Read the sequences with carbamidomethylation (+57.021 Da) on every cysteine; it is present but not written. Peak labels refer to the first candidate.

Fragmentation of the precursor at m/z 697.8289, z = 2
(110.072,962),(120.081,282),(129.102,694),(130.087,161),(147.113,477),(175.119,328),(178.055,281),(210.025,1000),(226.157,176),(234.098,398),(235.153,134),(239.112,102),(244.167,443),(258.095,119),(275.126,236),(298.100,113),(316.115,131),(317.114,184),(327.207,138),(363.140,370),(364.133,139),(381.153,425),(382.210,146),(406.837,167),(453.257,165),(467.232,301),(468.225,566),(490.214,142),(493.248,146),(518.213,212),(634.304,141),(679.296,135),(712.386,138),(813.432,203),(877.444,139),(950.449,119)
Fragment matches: 147.11 y1+ +K, 244.17 y2+ +P, 877.44 y8+, 381.15 b3+ +NEH, 518.21 b4+ +H, 129.10 y1-H2O+, 130.09 y1-NH3+, 226.16 y2-H2O+, 363.14 b3-H2O+, 490.21 a4+, 110.07 immonium H
Match: NEHHTALSNM[+15.9949]PK
Est. probability: 90%
Calculated mass: 1393.6408 Da
Taxon: Mus musculus
Order not shown by the fragments: N1-H3, T5-M10

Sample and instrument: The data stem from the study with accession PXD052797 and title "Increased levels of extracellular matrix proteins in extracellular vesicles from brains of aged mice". Taxon: Mus musculus. For digestion, trypsin was used. Instrument used: Q Exactive HF.